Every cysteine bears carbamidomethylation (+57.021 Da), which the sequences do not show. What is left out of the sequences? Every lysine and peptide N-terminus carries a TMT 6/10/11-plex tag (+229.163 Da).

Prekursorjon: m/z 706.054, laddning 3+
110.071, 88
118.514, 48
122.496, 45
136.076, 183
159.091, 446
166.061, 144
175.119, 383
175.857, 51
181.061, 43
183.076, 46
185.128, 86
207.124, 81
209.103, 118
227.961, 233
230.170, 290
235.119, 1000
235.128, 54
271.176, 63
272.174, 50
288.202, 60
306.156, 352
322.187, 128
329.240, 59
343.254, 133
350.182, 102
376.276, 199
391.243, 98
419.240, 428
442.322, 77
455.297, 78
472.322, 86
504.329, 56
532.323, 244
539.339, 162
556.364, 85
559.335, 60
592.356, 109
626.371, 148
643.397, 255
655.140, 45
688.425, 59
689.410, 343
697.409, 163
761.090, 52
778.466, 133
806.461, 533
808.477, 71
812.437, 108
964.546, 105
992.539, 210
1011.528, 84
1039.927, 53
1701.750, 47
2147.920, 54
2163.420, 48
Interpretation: VLNSYWIAQDASYK (firm)
PTMs: only the fixed ones | Elemental formula: C93[13C]8H152N20[15N]2O27 | Theoretical neutral mass: 2115.1406 Da | Share of listed intensity explained: 38% | Cleavages seen: 12 of 13 | Protein match: Large ribosomal subunit protein eL15 (RpL15, O17445) | Residues: 115-128 | Organism: Drosophila melanogaster
Peak identities: 376.276 y1 | 539.339 y2 | 626.371 y3 | 697.409 y4 | 812.437 y5 | 1011.528 y7 | 329.240 b1 | 442.322 b2 | 556.364 b3 | 643.397 b4 | 806.461 b5 | 992.539 b6 | 778.466 a5 | 964.546 a6 | 136.076 imm Y | 159.091 imm W | 230.170 cleaved tag

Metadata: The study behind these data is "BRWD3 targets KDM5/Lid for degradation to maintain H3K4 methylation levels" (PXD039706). The sample analysed here came from Drosophila melanogaster. Conditions of this sample: material: embryos; time: 18-24 h after egg laying; extract: anti-HA immunoprecipitation; mixed conditions: BRWD3-HA IP and Oregon-R control IP, 3 replicates each. Digest: trypsin. Instrument: Orbitrap Fusion, HCD.